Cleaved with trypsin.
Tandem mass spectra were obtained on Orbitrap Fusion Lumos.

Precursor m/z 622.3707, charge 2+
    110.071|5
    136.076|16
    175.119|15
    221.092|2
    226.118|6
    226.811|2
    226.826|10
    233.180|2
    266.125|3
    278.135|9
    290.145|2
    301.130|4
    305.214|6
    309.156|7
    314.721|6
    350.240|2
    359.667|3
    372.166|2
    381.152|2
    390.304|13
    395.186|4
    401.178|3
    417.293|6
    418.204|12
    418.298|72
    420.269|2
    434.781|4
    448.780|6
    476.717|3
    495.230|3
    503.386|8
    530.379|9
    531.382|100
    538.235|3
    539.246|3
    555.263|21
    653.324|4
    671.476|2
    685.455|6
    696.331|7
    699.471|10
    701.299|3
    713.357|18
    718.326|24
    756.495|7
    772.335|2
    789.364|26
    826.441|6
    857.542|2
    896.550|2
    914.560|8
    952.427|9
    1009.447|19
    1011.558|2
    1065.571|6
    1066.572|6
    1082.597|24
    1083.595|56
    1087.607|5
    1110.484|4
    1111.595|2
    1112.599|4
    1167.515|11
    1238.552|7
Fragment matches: 175.119 -> y1; 713.357 -> y7; 826.441 -> y8; 418.298 -> b1; 531.382 -> b2; 685.455 -> b4; 696.331 -> y7-NH3; 390.304 -> a1; 503.386 -> a2; 539.246 -> int(PGPTGE); 305.214 -> intact tag
Hits: {"(tmtpro)-LLPGPTGER": 0.95}
Modified residues: a TMTpro tag on the N-terminus | Chemical formula: C49[13C]7H95N13[15N]2O16 | Matched intensity: 38% | Order not fixed by the main ion series: P3-G4, P5-E8
Probable second peptide in the scan: (tmtpro)-LIPAGTGYAYHQDR, 3+, precursor 622.67. Ions: 290.145 -> y2; 418.204 -> y3; 555.263 -> y4; 699.471 -> b4; 718.326 -> y5; 756.495 -> b5; 789.364 -> y6; 857.542 -> b6; 914.560 -> b7; 952.427 -> y7; 1009.447 -> y8; 1167.515 -> y10; 1238.552 -> y11